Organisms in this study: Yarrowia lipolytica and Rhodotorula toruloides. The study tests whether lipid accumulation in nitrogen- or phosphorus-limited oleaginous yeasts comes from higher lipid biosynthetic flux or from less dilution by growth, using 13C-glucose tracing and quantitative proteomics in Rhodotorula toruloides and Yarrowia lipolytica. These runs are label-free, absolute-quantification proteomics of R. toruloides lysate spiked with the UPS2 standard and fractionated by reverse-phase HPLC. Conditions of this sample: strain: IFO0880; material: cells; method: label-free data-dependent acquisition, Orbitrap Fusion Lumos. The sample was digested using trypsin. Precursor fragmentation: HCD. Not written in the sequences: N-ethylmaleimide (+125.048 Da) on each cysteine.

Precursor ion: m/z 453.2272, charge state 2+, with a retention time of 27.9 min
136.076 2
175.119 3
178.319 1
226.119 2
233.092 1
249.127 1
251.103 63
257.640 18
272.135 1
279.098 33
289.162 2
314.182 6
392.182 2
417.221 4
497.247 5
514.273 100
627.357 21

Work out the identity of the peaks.
175.119 = y1 +R, 289.162 = y2 +N, 417.221 = y3 +Q, 514.273 = y4 +P, 257.640 = y4++, 627.357 = y5 +L, 314.182 = y5++, 279.098 = b2 +DY, 392.182 = b3 +L, 272.135 = y2-NH3, 497.247 = y4-NH3, 249.127 = y4-NH3++, 251.103 = a2, 226.119 = internal PQ, 136.076 = imm Y

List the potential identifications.
DYLPQNR (prob. 99%)